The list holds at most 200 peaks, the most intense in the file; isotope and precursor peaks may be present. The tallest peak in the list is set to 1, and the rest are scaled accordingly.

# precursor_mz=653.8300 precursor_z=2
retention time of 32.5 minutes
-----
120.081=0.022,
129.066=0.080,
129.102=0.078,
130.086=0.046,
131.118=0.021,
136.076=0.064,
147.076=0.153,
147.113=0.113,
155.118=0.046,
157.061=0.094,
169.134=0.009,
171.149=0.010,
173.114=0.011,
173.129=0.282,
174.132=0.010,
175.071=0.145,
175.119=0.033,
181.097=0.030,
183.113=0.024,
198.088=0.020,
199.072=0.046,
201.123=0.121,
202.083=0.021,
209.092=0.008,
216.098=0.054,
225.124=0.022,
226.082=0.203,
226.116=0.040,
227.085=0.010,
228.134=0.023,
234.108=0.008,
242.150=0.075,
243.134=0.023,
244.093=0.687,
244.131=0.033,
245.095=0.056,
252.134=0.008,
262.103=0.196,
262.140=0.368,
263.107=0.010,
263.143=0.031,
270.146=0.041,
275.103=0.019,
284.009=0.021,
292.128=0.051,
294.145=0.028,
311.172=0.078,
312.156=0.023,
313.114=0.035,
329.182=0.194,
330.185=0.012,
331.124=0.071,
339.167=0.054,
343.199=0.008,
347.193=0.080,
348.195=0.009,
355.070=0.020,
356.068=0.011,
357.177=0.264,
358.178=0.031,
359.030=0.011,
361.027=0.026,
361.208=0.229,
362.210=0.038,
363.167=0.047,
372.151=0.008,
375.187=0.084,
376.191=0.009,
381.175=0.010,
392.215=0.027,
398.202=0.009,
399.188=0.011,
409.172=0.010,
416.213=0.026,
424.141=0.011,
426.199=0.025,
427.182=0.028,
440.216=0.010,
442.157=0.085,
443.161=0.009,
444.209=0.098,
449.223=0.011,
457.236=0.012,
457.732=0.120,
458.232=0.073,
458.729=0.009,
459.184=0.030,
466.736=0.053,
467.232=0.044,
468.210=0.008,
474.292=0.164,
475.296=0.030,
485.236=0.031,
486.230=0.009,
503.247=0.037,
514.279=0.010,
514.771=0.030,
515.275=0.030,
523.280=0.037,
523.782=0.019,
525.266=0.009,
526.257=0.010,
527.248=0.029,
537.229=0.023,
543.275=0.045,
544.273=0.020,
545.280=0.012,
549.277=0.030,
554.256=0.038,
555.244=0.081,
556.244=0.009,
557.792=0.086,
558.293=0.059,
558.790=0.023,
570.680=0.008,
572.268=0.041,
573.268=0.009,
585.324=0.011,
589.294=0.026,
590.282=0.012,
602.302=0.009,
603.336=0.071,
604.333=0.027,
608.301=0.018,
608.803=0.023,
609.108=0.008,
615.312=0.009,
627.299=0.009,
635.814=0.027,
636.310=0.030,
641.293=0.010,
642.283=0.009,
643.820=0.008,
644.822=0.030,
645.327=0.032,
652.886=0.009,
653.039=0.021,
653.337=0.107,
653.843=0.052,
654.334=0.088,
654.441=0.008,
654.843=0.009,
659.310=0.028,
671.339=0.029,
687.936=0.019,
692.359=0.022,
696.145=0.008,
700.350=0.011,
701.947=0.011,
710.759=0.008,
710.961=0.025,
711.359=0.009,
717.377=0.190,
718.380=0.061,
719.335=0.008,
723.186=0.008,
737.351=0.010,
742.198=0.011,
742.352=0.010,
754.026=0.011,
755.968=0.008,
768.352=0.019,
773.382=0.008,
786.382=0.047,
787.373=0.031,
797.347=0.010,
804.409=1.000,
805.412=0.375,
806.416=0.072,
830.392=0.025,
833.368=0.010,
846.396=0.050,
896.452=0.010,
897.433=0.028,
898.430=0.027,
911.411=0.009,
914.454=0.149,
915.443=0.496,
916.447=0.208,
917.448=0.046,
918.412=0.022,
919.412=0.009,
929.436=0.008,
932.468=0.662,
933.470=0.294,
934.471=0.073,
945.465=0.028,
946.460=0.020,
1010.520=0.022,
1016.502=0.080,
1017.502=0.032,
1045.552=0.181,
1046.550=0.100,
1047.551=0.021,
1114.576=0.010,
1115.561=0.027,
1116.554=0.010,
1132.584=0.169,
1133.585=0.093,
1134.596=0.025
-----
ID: SSSLQSNELVDK [99%]
Backbone bonds with an ion: 10 of 11
Protein's organism: Homo sapiens
Precursor neutral mass: 1305.645 Da
Peak labels: 147.11 y1; 262.14 y2; 361.21 y3; 474.29 y4; 603.34 y5; 717.38 y6; 804.41 y7; 932.47 y8; 466.74 y8 2+; 1045.55 y9; 523.28 y9 2+; 1132.58 y10; 175.07 b2; 262.10 b3; 375.19 b4; 503.25 b5; 590.28 b6; 833.37 b8; 129.10 y1-H2O; 130.09 y1-NH3; 244.13 y2-H2O; 343.20 y3-H2O; 585.32 y5-H2O; 700.35 y6-NH3; 914.45 y8-H2O; 915.44 y8-NH3; 457.73 y8-H2O 2+; 514.28 y9-H2O 2+; 514.77 y9-NH3 2+; 1114.58 y10-H2O; 1115.56 y10-NH3; 557.79 y10-H2O 2+; 157.06 b2-H2O; 244.09 b3-H2O; 357.18 b4-H2O; 485.24 b5-H2O; 572.27 b6-H2O; 147.08 a2; 234.11 a3; 347.19 a4; 644.82 prec-H2O 2+; 173.13 int. SL-CO; 183.11 int. SL-H2O; 198.09 int. QS-H2O; 201.12 int. SL; 202.08 int. SN; 216.10 int. QS; 225.12 int. EL-H2O; 242.15 int. LQ; 243.13 int. EL; 311.17 int. SLQ-H2O; 313.11 int. SNE-H2O; 329.18 int. SLQ; 331.12 int. SNE; 416.21 int. SSLQ; 444.21 int. SNEL; 459.18 int. QSNE; 174.13 int. SL-CO M+1; 245.10 b3-H2O M+1; 263.11 b3 M+1; 263.14 y2 M+1; 330.19 int. SLQ M+1; 348.20 a4 M+1; 358.18 b4-H2O M+1; 362.21 y3 M+1; 376.19 b4 M+1; 458.23 y8-H2O 2+ M+1; 475.30 y4 M+1; 515.28 y9-NH3 2+ M+1; 523.78 y9 2+ M+1; 558.29 y10-H2O 2+ M+1; 558.79 y10-H2O 2+ M+2; 573.27 b6-H2O M+1; 645.33 prec-H2O 2+ M+1; 718.38 y6 M+1; 805.41 y7 M+1; 806.42 y7 M+2; 916.45 y8-NH3 M+1; 917.45 y8-NH3 M+2; 933.47 y8 M+1; 934.47 y8 M+2; 1046.55 y9 M+1; 1047.55 y9 M+2; 1133.59 y10 M+1; 1134.60 y10 M+2

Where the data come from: The sample was sourced from Homo sapiens. The fragments were produced by HCD.